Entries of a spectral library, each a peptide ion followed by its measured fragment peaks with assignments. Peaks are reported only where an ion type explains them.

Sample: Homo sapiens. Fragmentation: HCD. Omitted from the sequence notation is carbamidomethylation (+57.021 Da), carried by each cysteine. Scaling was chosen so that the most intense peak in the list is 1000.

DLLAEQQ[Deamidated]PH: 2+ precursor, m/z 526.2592
110.072 = 124 "imm H"
156.078 = 211 "y1"
157.135 = 87 "internal LA-CO"
185.130 = 81 "internal LA"
201.125 = 1000 "a2"
229.120 = 491 "b2"
235.120 = 408 "y2-H2O"
240.099 = 44 "internal EQ-H2O"
253.131 = 695 "y2"
258.110 = 47 "internal EQ"
329.148 = 12 "internal AEQ"
342.205 = 111 "b3"
364.164 = 89 "y3-H2O"
382.176 = 19 "y3"
413.243 = 14 "b4"
458.191 = 10 "internal AEQQ[Deamidated]"
492.224 = 48 "y4-H2O"
493.208 = 97 "y4-NH3"
510.234 = 39 "y4"
621.265 = 136 "y5-H2O"
639.278 = 76 "y5"
710.313 = 218 "y6"
823.402 = 68 "y7"
P(correct): 98%

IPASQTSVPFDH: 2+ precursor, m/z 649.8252
110.072 = 170 "imm H"
120.081 = 42 "imm F"
141.103 = 126 "internal PA-CO"
156.077 = 404 "y1"
169.098 = 158 "internal PA"
183.150 = 105 "a2"
211.145 = 131 "b2"
216.098 = 41 "internal SQ"
253.093 = 46 "y2-H2O"
256.130 = 102 "internal PAS"
271.104 = 231 "y2"
282.182 = 58 "b3"
317.145 = 27 "internal SQT"
360.156 = 138 "internal PFD"
369.215 = 35 "b4"
384.189 = 121 "internal PASQ"
418.172 = 52 "y3"
485.235 = 94 "internal PASQT"
497.213 = 80 "y4-H2O"
515.226 = 1000 "y4"
572.271 = 28 "internal PASQTS"
584.277 = 128 "y11-H2O²⁺"
593.283 = 481 "y11²⁺"
598.318 = 27 "b6"
614.297 = 83 "y5"
640.817 = 42 "parent-H2O²⁺"
667.339 = 41 "b7-H2O"
701.329 = 136 "y6"
766.412 = 79 "b8-H2O"
784.426 = 47 "b8"
802.375 = 166 "y7"
913.405 = 62 "y8-NH3"
930.433 = 29 "y8"
999.455 = 27 "y9-H2O"
1017.466 = 206 "y9"
1088.500 = 173 "y10"
1185.555 = 72 "y11"
P(correct): 99%